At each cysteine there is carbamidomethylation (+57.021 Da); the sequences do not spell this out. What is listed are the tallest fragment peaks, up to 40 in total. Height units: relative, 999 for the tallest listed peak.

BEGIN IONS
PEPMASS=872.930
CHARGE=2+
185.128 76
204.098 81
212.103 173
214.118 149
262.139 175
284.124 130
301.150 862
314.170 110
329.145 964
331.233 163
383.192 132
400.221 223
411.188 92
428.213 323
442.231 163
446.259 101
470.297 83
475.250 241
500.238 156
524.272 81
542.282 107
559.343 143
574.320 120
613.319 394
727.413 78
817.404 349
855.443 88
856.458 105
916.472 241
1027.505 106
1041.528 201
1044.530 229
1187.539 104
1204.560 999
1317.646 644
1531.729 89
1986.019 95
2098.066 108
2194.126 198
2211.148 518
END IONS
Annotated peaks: {"b2": 214.12, "y2": 262.14, "a3": 301.15, "b3": 329.15, "a4": 400.22, "b4-NH3": 411.19, "b4": 428.21, "internal NDVI": 442.23, "y4": 475.25, "b5-NH3": 524.27, "y5": 574.32, "y7": 817.40, "y8": 916.47, "y9-NH3": 1027.51, "y9": 1044.53, "y10-NH3": 1187.54, "y10": 1204.56, "y11": 1317.65, "y13": 1531.73}
Proposed sequence: VNDVICQVNEVNVDK
Match probability: 99%
Other possibilities: nothing close
Theoretical neutral mass: 1743.8461 Da; Share of listed intensity explained: 66%; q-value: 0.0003; Observed mass: 1743.845 Da; Residues the ladder does not order: V1-N2, N9-E10, N12-V13, D14-K15

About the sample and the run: Species of origin: Nematostella vectensis. The proteins had been digested by trypsin. Instrument: Q Exactive. Multiply charged fragments may be listed at their singly charged m/z, since the data were charge-deconvoluted.